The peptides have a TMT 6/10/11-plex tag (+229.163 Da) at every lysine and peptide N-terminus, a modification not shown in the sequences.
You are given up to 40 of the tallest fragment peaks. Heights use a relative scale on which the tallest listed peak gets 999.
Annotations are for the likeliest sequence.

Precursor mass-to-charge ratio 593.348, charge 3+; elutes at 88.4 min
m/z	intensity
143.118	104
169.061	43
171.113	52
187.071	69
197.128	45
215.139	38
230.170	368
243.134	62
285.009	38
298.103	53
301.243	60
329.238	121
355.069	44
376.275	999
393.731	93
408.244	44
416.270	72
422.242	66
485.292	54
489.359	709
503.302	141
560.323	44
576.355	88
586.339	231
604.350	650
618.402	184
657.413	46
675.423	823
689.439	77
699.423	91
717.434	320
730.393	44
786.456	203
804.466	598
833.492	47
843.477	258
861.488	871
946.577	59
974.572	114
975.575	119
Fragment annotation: 376.275: y1 +K; 489.359: y2 +L; 618.402: y3 +E; 675.423: y4 +G; 329.238: b1 +V; 416.270: b2 +S; 503.302: b3 +S; 604.350: b4 +T; 717.434: b5 +L; 804.466: b6 +S; 861.488: b7 +G; 974.572: b8 +L; 657.413: y4-H2O; 393.731: y5-H2O++; 485.292: b3-H2O; 586.339: b4-H2O; 699.423: b5-H2O; 786.456: b6-H2O; 843.477: b7-H2O; 301.243: a1; 576.355: a4; 689.439: a5; 833.492: a7; 946.577: a8; 143.118: internal GL-CO; 169.061: internal EG-H2O; 171.113: internal GL; 187.071: internal EG; 197.128: internal TL-H2O; 215.139: internal TL; 243.134: internal LE; 230.170: cleaved tag; 975.575: b8 13C
Top candidate: VSSTLSGLEGELK (confidence 99%)
Elemental formula: C72[13C]8H138N16[15N]2O26
Share of listed intensity explained: 96%
Protein match: Arginine kinase 1 (Argk1, P48610)
Protein positions: 152-164
Organism: Drosophila melanogaster
Residues the ladder does not order: none

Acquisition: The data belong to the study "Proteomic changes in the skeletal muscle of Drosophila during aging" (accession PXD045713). Taxonomy: Drosophila melanogaster. Conditions of this sample: run type: fraction series; strain: w1118; material: thorax (skeletal muscle), male; mixed conditions: age 1 week and 8 weeks; fraction: 6. Digest: trypsin. Mass spectrometer: Orbitrap Fusion. Fragmentation method: HCD.